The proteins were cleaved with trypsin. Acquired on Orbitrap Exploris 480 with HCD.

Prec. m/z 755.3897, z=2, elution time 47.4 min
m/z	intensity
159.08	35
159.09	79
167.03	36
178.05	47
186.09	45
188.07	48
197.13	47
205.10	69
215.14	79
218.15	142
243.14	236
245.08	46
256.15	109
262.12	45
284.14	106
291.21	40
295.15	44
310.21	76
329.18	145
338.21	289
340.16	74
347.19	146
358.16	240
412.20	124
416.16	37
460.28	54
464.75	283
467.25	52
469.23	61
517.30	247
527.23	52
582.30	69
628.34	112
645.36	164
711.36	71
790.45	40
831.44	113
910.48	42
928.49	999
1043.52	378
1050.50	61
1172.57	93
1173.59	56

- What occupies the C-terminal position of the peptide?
  It is lysine (K).

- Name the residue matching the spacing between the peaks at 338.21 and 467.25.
  The interval measures 129.04 and matches glutamate (E), residue mass 129.04.

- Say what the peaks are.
  * 159.09 = imm W
* 186.09 = int. QG
* 197.13 = a2
* 215.14 = int. LE-CO
* 218.15 = y2
* 243.14 = int. LE
* 245.08 = int. ED
* 256.15 = int. PW-CO
* 284.14 = int. PW
* 310.21 = a3
* 329.18 = y3-H2O
* 338.21 = b3
* 347.19 = y3
* 358.16 = int. LED
* 412.20 = int. PWQ
* 460.28 = y4
* 464.75 = y8²⁺
* 467.25 = b4
* 517.30 = y5
* 527.23 = int. DPWQ
* 628.34 = y6-NH3
* 645.36 = y6
* 831.44 = y7
* 910.48 = y8-H2O
* 928.49 = y8
* 1043.52 = y9
* 1050.50 = b9
* 1172.57 = y10

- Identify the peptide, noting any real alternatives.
  [Gln->pyro-Glu]-QLLEDPWQGIEAK - 99%